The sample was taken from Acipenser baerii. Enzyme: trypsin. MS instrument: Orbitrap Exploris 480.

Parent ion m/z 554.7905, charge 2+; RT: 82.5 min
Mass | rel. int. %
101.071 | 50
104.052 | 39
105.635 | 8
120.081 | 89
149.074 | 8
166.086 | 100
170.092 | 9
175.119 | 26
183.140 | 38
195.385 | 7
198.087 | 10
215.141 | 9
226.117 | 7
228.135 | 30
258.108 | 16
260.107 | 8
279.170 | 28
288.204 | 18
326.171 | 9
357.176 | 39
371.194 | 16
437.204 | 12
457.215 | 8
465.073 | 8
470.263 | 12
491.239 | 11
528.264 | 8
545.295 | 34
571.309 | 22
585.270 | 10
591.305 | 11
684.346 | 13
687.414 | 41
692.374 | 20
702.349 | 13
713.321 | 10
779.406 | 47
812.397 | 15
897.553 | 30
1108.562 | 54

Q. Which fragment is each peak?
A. 101.071 imm. Q, 104.052 imm. M, 120.081 imm. F, 166.086 y1, 215.141 int(LT), 228.135 b2, 258.108 int(QE), 260.107 int(MQ), 279.170 y2, 357.176 b3, 371.194 int(QEL), 470.263 b4, 571.309 b5, 702.349 b6, 812.397 b7-H2O

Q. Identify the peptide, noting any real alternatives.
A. VQELTMQLF
Chance of being right: 0.99

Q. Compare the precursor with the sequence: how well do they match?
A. Theoretical m/z = 554.7890, thus error = +2.7 ppm.